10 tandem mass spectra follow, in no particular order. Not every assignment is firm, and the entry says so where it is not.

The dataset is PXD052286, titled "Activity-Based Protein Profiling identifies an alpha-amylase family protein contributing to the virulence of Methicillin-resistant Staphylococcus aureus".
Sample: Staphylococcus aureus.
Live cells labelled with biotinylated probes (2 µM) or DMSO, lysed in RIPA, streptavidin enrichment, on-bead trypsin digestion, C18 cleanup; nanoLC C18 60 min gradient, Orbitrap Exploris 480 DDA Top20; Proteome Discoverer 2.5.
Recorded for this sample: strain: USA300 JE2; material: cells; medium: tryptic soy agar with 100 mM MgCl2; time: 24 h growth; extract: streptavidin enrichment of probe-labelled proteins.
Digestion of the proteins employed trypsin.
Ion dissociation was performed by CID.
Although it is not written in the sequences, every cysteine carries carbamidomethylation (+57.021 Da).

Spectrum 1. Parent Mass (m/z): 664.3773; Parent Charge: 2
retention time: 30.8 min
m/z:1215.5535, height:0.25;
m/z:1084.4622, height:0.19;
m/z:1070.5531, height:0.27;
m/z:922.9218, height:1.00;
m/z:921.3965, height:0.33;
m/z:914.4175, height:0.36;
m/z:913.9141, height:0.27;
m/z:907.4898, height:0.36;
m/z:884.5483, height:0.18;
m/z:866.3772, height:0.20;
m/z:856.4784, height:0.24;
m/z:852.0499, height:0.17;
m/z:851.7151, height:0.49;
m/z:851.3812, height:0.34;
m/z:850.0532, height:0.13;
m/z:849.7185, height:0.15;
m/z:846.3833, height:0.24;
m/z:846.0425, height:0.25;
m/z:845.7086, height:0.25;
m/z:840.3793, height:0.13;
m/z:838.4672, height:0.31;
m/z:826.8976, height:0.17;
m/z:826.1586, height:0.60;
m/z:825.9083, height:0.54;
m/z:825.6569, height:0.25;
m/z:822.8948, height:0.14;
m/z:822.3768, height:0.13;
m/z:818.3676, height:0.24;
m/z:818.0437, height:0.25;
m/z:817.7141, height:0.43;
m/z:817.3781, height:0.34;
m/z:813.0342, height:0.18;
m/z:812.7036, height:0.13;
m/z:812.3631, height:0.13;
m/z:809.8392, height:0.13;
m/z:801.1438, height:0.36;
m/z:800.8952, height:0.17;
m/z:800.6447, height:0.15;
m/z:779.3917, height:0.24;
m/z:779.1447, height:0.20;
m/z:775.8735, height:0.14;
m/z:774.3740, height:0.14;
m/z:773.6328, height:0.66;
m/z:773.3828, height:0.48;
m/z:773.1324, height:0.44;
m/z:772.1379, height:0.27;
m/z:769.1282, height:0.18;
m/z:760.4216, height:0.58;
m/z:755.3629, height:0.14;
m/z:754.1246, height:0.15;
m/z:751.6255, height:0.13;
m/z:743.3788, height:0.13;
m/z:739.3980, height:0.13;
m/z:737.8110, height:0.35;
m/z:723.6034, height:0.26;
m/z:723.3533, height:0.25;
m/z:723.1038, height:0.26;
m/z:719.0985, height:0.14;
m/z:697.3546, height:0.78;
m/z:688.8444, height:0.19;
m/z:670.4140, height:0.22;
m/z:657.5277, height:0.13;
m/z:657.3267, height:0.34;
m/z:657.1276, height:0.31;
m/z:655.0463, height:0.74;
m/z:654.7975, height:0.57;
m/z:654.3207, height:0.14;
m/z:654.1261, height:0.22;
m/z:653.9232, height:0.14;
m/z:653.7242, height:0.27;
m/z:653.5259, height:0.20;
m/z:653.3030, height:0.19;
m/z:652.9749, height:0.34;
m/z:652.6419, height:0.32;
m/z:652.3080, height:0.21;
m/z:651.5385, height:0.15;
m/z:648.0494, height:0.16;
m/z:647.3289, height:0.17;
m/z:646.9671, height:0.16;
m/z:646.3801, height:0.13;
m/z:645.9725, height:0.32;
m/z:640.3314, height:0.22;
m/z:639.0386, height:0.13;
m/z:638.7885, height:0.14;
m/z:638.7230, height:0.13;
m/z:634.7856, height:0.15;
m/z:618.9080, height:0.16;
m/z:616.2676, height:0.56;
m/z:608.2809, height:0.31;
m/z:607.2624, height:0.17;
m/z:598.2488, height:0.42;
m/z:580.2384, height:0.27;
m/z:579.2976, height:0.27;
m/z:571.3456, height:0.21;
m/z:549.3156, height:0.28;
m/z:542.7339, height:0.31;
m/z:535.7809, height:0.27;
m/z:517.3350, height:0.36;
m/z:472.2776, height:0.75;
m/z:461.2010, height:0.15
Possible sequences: {"SVGAETIVVPEVK": "70%"}
Peak annotations:
mz,ion
472.28,y4
571.35,y5
640.33,b7-H2O
670.41,y6
739.40,b8-H2O
838.47,b9-H2O
856.48,b9
884.55,y8

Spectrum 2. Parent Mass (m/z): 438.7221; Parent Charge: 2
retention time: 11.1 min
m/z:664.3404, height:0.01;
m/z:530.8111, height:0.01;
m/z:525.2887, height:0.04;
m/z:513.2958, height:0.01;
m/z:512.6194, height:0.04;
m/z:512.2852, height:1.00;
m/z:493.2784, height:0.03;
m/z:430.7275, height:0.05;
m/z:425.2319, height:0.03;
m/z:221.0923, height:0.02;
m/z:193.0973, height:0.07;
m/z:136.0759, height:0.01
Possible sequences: {"FNKPHAY": "35%"}
Peak annotations:
mz,ion
136.08,imm. Y

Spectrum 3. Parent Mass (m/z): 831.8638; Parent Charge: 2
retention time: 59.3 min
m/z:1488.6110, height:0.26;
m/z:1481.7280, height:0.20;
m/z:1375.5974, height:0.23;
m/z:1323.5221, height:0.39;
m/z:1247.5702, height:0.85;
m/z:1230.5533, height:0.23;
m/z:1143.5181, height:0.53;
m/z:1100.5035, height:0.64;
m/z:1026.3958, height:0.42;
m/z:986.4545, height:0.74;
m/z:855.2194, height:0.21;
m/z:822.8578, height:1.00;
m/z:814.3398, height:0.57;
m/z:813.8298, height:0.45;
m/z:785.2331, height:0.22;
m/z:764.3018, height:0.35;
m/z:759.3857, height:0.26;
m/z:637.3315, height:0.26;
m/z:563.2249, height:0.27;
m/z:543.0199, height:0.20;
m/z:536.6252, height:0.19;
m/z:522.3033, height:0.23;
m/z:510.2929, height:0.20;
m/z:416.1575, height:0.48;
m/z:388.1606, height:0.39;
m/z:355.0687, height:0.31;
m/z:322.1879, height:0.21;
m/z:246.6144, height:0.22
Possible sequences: {"N(-17.03)NGFFNSDFDSIFR": "35%", "NN(-17.03)GFFNSDFDSIFR": "35%"}
The fragments leave the site open.
Peak annotations for the leading candidate:
mz,ion
322.19,y2
388.16,a4
416.16,b4
522.30,y4
563.22,b5
637.33,y5
764.30,b7
822.86,precursor-H2O++
986.45,y8
1026.40,b9
1100.50,y9
1230.55,y10-NH3
1247.57,y10
1323.52,b12-H2O
1488.61,b13

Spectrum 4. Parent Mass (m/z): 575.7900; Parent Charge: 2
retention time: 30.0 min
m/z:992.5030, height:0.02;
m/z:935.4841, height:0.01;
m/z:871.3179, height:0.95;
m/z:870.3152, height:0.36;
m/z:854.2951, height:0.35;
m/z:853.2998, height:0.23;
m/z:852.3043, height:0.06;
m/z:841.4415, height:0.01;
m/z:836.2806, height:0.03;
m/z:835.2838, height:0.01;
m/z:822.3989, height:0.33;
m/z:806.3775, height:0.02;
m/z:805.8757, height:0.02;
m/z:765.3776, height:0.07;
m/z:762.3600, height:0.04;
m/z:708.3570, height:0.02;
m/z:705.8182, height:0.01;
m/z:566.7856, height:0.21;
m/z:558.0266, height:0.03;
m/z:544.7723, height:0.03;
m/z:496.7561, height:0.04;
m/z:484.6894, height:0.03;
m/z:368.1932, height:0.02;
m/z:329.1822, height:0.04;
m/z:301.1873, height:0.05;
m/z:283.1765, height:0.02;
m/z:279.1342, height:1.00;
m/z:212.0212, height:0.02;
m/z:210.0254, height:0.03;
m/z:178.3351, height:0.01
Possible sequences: {"GTGIGGDFDLAK": "90%"}
Peak annotations:
mz,ion
301.19,a4
329.18,b4
368.19,b5-H2O
496.76,y10++
566.79,precursor-H2O++
708.36,y6
765.38,y7
822.40,y8
935.48,y9
992.50,y10

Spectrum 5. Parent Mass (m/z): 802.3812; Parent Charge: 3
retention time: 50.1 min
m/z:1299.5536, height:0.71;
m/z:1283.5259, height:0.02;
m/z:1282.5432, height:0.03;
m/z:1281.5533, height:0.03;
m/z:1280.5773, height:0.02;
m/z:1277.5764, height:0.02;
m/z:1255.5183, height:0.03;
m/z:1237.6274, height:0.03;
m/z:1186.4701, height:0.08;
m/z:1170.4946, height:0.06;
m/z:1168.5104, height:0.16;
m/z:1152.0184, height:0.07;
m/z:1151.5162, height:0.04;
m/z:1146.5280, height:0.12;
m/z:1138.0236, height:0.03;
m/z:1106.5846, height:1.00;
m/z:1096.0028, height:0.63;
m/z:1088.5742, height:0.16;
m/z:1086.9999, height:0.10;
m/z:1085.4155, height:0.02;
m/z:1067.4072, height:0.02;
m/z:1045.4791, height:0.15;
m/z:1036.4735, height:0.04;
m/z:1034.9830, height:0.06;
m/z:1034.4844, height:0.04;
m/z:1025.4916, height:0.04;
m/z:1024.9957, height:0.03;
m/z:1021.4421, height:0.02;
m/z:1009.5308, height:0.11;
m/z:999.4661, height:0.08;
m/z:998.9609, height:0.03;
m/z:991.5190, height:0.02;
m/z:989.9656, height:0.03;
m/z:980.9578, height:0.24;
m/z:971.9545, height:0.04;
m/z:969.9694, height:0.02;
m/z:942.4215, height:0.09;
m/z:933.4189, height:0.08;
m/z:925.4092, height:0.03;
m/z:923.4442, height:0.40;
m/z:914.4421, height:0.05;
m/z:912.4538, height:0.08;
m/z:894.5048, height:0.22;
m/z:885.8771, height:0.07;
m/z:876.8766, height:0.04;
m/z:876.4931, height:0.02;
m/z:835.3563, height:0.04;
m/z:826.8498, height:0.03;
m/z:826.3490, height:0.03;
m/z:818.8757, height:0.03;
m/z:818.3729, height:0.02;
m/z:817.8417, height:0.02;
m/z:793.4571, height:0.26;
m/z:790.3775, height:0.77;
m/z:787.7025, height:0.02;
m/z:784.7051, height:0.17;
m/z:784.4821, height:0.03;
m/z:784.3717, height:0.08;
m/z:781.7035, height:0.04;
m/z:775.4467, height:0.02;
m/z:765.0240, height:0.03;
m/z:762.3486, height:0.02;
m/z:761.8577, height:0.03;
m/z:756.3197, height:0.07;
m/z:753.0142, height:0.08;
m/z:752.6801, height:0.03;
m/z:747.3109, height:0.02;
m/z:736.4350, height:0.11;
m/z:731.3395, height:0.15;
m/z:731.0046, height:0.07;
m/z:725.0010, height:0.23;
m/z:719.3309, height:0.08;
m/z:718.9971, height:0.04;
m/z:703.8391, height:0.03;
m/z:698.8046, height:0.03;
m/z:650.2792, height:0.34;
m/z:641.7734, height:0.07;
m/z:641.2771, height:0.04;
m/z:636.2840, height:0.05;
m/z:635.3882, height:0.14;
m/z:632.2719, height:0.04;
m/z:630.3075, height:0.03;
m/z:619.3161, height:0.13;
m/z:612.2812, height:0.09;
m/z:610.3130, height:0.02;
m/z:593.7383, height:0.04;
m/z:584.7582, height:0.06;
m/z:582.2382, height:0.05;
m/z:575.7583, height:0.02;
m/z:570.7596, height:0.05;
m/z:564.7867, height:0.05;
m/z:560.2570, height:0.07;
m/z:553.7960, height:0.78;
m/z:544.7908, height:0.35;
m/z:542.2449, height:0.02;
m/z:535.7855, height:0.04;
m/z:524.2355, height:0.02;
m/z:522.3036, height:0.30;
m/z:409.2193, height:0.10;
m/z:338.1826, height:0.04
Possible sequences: {"ITTEDPLNDFMPDTGTIIAYR plus a sodium ion in place of a proton (+21.982 Da), site not determined": "90%"}
Peak annotations:
mz,ion
338.18,y2
409.22,y3
522.30,y4
542.24,b5-H2O
544.79,y10-H2O++
553.80,y10++
560.26,b5
610.31,y11-H2O++
619.32,y11++
635.39,y5
731.00,y19+++
731.34,y19+++ isotope
736.44,y6
775.45,y7-H2O
793.46,y7
818.37,y14++
818.88,y14++ isotope
876.49,y8-H2O
894.50,y8
914.44,y16-H2O++
923.44,y16++
971.95,y17-H2O++
980.96,y17++
991.52,y9-H2O
1009.53,y9
1021.44,b9
1036.47,y18-H2O++
1045.48,y18++
1087.00,y19-H2O++
1088.57,y10-H2O
1096.00,y19++
1106.58,y10
1138.02,y20-NH3++
1146.53,y20++
1168.51,b10
1237.63,y11
1281.55,b11-H2O
1299.55,b11

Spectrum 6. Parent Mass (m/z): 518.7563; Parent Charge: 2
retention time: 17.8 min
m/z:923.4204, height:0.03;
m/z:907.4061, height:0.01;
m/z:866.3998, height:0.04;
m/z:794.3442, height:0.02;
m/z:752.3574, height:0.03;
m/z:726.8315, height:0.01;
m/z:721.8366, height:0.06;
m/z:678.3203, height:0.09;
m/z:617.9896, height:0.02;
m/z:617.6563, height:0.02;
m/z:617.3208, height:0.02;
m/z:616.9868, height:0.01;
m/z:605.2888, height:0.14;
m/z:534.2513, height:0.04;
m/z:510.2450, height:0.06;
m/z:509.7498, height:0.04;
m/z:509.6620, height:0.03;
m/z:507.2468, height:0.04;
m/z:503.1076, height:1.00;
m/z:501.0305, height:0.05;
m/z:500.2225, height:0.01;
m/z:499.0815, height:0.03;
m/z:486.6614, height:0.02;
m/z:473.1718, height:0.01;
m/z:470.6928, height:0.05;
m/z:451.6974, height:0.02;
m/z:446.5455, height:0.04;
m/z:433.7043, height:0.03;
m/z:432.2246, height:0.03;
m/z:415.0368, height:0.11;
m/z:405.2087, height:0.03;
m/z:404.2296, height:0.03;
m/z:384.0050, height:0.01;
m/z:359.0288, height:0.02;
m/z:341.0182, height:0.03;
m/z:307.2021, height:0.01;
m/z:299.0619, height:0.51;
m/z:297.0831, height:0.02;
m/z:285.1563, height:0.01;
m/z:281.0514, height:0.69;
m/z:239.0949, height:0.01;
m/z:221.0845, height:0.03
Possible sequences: {"IGNFAETER": "90%"}
Peak annotations:
mz,ion
285.16,b3
404.23,a4
405.21,y3
432.22,b4
433.70,y7++
509.75,precursor-H2O++
510.25,precursor-NH3++
534.25,y4
605.29,y5
752.36,y6
866.40,y7
923.42,y8

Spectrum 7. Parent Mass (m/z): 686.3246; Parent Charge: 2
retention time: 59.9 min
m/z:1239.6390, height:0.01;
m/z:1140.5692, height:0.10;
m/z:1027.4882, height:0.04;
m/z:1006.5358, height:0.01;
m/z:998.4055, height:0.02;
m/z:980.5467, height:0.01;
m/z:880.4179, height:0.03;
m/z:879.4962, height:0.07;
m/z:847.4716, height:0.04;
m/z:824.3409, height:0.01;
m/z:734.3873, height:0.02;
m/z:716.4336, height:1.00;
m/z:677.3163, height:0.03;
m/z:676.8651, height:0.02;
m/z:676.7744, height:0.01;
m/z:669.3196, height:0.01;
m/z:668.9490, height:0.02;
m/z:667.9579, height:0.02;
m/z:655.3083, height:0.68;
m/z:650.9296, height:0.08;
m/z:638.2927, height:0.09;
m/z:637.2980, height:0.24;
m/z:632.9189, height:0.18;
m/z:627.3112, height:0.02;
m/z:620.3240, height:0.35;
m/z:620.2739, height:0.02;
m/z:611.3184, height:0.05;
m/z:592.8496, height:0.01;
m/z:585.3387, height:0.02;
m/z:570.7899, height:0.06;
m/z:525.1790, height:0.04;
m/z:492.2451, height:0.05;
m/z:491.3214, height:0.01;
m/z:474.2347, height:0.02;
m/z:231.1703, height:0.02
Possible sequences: {"FIISSWLGTMGC": "80%"}
Peak annotations:
mz,ion
525.18,y5
677.32,precursor-H2O++
734.39,b6
824.34,y7
847.47,b7
998.41,y9

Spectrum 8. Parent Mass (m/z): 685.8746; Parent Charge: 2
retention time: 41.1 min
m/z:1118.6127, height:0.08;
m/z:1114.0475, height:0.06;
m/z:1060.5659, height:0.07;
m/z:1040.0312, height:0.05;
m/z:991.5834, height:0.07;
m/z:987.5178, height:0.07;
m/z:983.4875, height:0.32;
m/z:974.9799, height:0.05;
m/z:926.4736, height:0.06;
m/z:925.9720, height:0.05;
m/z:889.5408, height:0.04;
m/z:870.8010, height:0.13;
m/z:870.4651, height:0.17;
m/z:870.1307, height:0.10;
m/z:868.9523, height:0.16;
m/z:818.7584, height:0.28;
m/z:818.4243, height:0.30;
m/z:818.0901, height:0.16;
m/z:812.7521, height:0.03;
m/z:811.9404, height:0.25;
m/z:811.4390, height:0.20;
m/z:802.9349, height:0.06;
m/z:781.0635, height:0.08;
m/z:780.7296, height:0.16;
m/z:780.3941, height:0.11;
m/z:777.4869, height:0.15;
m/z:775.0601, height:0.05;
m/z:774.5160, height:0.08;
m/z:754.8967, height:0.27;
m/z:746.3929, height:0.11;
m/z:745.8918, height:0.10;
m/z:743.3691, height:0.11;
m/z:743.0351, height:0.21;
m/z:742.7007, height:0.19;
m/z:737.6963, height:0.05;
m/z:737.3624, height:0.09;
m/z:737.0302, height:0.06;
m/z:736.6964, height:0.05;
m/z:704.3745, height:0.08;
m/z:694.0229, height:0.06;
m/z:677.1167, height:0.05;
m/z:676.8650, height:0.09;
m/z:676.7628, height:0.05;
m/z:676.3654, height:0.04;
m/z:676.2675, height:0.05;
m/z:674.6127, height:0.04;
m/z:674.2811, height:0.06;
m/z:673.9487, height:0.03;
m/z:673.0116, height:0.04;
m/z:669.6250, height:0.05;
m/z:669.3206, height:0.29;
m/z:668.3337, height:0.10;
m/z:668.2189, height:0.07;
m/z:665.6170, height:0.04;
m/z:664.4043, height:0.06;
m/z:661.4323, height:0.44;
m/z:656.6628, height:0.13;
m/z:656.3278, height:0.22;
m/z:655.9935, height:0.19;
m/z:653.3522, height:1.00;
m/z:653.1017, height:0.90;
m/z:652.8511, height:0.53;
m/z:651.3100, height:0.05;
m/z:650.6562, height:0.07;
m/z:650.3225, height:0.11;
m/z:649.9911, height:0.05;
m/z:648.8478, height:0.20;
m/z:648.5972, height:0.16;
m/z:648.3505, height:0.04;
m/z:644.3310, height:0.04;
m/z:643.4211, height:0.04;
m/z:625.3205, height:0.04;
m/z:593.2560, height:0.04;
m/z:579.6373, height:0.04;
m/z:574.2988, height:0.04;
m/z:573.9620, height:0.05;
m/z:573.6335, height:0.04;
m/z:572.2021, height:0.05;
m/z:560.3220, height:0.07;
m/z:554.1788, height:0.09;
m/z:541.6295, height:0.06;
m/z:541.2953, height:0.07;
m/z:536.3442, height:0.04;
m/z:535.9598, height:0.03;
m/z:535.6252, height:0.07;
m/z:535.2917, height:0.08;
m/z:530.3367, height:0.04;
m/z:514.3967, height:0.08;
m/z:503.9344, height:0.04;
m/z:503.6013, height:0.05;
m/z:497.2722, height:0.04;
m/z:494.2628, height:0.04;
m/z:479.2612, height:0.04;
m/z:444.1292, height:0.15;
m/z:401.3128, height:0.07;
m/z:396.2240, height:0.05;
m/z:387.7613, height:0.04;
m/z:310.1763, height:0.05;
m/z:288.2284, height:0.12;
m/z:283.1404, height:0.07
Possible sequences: {"YSQDVLQLLYK as its M+1 isotope": "70%"}
Peak annotations:
mz,ion
310.18,y2
536.34,y4
560.32,y9++
593.26,b5
664.40,y5
676.37,precursor-H2O++
676.87,precursor-NH3++
777.49,y6
991.58,y8
1060.57,b9

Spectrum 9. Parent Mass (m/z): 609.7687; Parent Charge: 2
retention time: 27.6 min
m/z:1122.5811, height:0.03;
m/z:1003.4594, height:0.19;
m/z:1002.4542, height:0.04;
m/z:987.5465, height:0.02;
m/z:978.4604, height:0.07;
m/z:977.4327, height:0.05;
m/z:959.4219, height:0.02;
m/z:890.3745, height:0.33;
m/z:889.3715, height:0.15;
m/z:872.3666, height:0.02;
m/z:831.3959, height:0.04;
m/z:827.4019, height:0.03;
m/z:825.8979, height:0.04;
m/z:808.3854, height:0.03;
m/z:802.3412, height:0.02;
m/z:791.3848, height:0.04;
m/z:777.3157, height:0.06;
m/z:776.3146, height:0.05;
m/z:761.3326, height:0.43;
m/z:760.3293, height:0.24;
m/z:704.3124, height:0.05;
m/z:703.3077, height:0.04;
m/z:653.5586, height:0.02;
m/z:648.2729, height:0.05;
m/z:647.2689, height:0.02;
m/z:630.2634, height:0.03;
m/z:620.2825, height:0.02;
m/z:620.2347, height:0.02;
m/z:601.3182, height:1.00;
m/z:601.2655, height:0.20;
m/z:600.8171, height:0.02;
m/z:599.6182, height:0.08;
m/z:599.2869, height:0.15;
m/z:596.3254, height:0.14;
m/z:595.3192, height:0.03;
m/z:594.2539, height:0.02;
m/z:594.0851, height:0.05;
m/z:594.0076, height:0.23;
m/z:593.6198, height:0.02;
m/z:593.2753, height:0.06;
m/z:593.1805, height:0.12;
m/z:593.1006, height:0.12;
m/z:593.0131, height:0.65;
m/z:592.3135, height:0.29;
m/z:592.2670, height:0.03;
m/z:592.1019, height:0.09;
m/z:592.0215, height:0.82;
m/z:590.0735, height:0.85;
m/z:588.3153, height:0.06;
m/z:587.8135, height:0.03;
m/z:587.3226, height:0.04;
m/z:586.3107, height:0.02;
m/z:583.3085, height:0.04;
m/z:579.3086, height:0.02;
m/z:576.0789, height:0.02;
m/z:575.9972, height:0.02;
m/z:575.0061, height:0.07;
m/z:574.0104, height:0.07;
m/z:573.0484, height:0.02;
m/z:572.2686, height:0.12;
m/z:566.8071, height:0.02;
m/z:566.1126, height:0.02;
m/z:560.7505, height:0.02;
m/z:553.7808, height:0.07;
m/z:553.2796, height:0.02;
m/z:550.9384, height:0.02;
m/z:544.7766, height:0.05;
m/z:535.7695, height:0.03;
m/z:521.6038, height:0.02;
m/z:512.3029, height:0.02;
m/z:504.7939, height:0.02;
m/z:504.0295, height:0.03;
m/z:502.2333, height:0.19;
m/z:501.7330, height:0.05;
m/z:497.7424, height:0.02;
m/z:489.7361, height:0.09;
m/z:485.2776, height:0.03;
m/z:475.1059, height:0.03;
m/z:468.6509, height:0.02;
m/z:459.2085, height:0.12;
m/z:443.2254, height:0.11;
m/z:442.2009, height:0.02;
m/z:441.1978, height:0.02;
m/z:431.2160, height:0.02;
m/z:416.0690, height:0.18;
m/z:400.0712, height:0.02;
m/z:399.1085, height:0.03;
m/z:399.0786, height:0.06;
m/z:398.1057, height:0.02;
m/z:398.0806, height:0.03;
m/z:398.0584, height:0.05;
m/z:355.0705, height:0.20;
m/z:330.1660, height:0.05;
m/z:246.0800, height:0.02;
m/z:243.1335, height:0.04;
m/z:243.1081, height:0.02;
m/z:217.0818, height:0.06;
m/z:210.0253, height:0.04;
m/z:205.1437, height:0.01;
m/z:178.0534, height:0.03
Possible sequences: {"TDIEGMESLSH": "90%"}
Peak annotations:
mz,ion
217.08,b2
243.11,y2
330.17,b3
431.22,a4
441.20,b4-H2O
443.23,y4
459.21,b4
501.73,y9++
572.27,y5
647.27,b6
703.31,y6
760.33,y7
776.31,b7
889.37,y8
1002.45,y9

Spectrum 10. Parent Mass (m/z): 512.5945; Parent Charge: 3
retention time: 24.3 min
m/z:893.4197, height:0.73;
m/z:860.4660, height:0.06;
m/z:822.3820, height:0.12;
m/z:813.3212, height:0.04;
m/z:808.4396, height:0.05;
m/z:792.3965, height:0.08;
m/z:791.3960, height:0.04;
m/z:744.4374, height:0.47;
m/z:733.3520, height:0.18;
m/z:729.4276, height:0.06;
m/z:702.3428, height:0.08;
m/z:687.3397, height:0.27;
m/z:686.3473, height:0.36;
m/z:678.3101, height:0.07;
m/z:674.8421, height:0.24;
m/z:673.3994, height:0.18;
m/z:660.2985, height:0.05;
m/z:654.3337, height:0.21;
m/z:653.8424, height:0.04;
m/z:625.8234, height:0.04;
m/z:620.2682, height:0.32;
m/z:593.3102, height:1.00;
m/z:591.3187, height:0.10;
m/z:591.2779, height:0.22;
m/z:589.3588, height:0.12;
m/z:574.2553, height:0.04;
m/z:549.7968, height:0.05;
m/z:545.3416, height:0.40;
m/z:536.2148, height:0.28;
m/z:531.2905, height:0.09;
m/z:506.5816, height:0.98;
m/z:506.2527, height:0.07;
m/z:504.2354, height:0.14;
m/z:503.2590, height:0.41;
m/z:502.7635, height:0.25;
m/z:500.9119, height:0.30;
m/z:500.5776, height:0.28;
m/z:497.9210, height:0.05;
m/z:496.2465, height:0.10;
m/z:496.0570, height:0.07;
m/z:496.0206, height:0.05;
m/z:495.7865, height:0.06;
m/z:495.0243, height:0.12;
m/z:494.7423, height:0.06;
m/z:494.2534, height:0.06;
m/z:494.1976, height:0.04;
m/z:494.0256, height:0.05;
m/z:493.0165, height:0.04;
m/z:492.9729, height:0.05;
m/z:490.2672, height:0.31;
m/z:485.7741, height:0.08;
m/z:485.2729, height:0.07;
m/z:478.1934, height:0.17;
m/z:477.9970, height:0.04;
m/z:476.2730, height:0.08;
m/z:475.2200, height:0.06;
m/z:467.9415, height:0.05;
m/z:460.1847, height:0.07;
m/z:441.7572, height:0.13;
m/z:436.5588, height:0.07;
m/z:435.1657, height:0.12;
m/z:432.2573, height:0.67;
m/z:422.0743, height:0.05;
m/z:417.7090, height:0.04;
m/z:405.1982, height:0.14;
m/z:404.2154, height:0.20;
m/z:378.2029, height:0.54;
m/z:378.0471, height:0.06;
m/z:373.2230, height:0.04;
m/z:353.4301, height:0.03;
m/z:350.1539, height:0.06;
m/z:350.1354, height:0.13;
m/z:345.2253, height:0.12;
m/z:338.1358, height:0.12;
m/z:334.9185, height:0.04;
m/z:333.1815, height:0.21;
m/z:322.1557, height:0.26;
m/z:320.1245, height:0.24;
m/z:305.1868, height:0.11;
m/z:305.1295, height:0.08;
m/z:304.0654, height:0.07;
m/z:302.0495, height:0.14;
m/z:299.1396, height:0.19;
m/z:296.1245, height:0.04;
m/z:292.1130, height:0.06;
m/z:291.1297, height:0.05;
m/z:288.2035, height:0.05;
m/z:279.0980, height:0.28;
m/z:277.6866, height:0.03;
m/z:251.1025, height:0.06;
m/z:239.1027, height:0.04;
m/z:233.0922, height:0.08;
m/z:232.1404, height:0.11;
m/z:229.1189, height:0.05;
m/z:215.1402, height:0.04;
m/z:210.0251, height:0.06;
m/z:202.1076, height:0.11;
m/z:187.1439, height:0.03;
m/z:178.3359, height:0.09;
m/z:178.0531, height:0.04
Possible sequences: {"WYSESGHVITIDK as its M+1 isotope": "60%"}
Peak annotations:
mz,ion
322.16,a2
350.15,b2
441.76,y8++
476.27,y4
485.27,y9++
485.77,y9++ isotope
506.25,precursor-H2O+++
506.58,precursor-NH3+++
549.80,y10++
589.36,y5
593.31,y11++
674.84,y12++